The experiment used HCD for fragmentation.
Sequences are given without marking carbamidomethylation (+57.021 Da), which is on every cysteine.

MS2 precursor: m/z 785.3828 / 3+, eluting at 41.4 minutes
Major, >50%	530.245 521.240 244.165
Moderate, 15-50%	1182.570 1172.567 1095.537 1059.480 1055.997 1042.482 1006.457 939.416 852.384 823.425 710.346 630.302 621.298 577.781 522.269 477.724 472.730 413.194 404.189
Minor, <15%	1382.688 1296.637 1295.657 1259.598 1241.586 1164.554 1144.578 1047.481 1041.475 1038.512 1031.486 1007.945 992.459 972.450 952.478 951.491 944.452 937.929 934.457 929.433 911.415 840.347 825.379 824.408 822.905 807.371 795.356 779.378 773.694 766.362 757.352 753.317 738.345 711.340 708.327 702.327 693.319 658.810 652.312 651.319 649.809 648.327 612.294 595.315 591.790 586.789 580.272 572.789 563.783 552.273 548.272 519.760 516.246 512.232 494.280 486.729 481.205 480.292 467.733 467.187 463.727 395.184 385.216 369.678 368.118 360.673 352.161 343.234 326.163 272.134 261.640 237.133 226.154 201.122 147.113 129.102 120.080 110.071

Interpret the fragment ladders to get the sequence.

Precursor record: m/z 785.3828 | charge 3+ | neutral mass 2353.127 Da.

y ions, from the C-terminus, starting at water plus a proton (19.018):
y1 147.113: +128.095 = K
y2 244.165: +97.052 = P
y3 343.234: +99.069 = V
y4 480.292: +137.058 = H
y5 595.315: +115.023 = D
y6 710.346: +115.031 = D
y7 823.425: +113.079 = L/I
y8 951.491: +128.066 = Q
y9 1038.512: +87.021 = S
y10 1095.537: +57.025 = G
y11 1182.570: +87.033 = S
y12 1295.657: +113.087 = L/I
y13 1382.688: +87.031 = S
Step from the last y ion to MH+: 971.45 = a gap (residues unknown)

b series, read from the N-terminus, starting from a proton (1.007):
b2 272.134: +271.127 = possibly D + R
b3 385.216: +113.082 = L/I
b4 522.269: +137.053 = H
b5 651.319: +129.050 = E
b6 738.345: +87.026 = S
b7 825.379: +87.034 = S
b8 972.450: +147.071 = F
b9 1059.480: +87.030 = S
b10 1172.567: +113.087 = L/I
b11 1259.598: +87.031 = S

These singly charged ions give only part of the sequence: (271.127 Da)LHESSFSLSGSQLDDHVPK. L = Leu or Ile.

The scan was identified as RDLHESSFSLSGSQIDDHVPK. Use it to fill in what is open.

271.127 = RD (calculated 271.128)
Total: 2353.130 Da calculated, 2353.127 Da from the precursor.

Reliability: firm
Labelled peaks: 521.240 b9-H2O²⁺; 244.165 y2; 530.245 b9²⁺; 1182.570 y11; 1095.537 y10; 577.781 b10-H2O²⁺; 404.189 b7-H2O²⁺; 1006.457 b18²⁺; 823.425 y7; 630.302 b11²⁺; 621.298 b11-H2O²⁺; 477.724 b8-H2O²⁺; 1172.567 b10; 710.346 y6; 1042.482 b9-H2O M+1; 1055.997 b19²⁺; 413.194 b7²⁺; 522.269 b4; 1059.480 b9; 651.319 b5; 1038.512 y9; 972.450 b8; 1041.475 b9-H2O; 369.678 b6²⁺; 467.187 internal DDHV; 486.729 b8²⁺; 825.379 b7; 480.292 y4; 226.154 y2-H2O; 591.790 y11²⁺; 807.371 b7-H2O; 586.789 b10²⁺; 110.071 imm(H); 649.809 b12-H2O²⁺; 1144.578 a10; 766.362 b14²⁺; 272.134 b2; 147.113 y1; 693.319 y6-NH3; 779.378 precursor-H2O³⁺; 951.491 y8; 326.163 b5²⁺; 757.352 b14-H2O²⁺; 937.929 b17²⁺; 343.234 y3; 658.810 b12²⁺; 1295.657 y12; 738.345 b6; 129.102 y1-H2O; 120.080 imm(F); 595.315 y5; 548.272 y10²⁺; 702.327 b13²⁺; 944.452 a8; 934.457 y8-NH3; 648.327 y12²⁺; 360.673 b6-H2O²⁺; 1047.481 b19-NH3²⁺; 261.640 b4²⁺; 385.216 b3; 368.118 internal DDH; 1382.688 y13; 1241.586 b11-H2O; 237.133 internal HV; 1164.554 y11-H2O; 1259.598 b11; 519.760 y9²⁺; 822.905 b15²⁺; 201.122 internal SL; 1031.486 a9; 494.280 a4; 352.161 internal DHV; 481.205 internal IDDH; 467.733 y8-NH3²⁺